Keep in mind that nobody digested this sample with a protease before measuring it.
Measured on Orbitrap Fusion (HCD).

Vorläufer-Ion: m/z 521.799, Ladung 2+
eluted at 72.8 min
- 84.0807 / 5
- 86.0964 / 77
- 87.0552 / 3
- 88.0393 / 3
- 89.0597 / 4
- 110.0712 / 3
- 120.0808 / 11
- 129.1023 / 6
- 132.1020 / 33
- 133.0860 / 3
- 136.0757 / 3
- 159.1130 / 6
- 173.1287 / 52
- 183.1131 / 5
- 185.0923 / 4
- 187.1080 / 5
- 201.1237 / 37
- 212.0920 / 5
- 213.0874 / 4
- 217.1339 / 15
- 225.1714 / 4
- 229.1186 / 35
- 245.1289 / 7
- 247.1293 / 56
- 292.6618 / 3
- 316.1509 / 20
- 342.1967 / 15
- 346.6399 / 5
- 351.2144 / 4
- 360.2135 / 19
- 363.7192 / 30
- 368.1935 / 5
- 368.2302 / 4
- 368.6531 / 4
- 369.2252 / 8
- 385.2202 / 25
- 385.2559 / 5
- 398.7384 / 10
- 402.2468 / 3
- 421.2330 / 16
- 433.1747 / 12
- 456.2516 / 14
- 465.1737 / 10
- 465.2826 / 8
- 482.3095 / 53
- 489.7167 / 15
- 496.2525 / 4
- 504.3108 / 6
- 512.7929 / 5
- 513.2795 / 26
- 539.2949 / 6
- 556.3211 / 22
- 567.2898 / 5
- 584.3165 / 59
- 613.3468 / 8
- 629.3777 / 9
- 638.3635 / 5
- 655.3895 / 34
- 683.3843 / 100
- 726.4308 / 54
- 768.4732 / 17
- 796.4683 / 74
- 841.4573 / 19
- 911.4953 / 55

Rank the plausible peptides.
1. RLDQAVLDL (prob. 0.99)

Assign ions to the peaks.
86.0964	L/I immonium
88.0393	D immonium
132.1020	y1
229.1186	y2-H2O
247.1293	y2
292.6618	b5++
342.1967	b6++
360.2135	y3
368.1935	b3-NH3
385.2202	b3
398.7384	b7++
456.2516	b8++
496.2525	b4-NH3
512.7929	parent-H2O++
513.2795	b4
556.3211	a5
567.2898	b5-NH3
584.3165	b5
655.3895	a6
683.3843	b6
768.4732	a7
796.4683	b7
911.4953	b8
Looks chimeric with: SLDPFPPRI (2+, m/z 521.29): b2 201.1237, b3 316.1509, y3 385.2559, y4 482.3095, y5 629.3777, y6 726.4308, y7 841.4573